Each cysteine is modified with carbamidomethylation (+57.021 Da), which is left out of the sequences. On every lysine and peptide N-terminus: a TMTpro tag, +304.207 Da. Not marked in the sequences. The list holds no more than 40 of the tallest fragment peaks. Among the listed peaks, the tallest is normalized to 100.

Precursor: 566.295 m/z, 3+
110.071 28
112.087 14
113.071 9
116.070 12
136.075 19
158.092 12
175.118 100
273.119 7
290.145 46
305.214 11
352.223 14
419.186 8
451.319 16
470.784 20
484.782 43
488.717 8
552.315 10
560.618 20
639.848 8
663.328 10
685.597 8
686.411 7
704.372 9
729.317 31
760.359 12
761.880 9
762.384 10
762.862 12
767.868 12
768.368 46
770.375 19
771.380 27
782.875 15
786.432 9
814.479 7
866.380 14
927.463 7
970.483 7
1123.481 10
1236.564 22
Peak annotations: y1 = 175.118; y2 = 290.145; y3 = 419.186; y5 = 729.317; y6 = 866.380; y8 = 1123.481; y9 = 1236.564; b3^2+ = 352.223; b5^2+ = 484.782; b7^2+ = 639.848; b8^2+ = 704.372; b9^2+ = 761.880; y1-NH3 = 158.092; y2-NH3 = 273.119; y7-H2O^2+ = 488.717; b3-NH3 = 686.411; b4-NH3 = 814.479; parent-NH3^3+ = 560.618; immonium H = 110.071; immonium R-NH3 = 112.087; immonium Y = 136.075; tag ion = 305.214; b9^2+ M+1 = 762.384
Peptide call: RIEQHYFEDR [near certain]
Mods: only the fixed ones | Chemical formula: C69[13C]7H114N20[15N]2O22 | Calculated mass: 1695.8654 Da | Cleavages seen: 8 of 9 | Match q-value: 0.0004 | From protein: Metaxin-2 (MTX2, O75431) | Species: Homo sapiens | Observed mass: 1695.863 Da | Residues the ladder does not order: Y6-F7

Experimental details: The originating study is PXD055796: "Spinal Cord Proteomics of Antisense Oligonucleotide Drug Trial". Taxon: Homo sapiens. Recorded for this sample: run type: fraction series; material: spinal cord tissue; extract: high-pH reversed-phase peptide fraction; fraction: 54. The sample was digested using trypsin. Measured on Orbitrap Astral (HCD).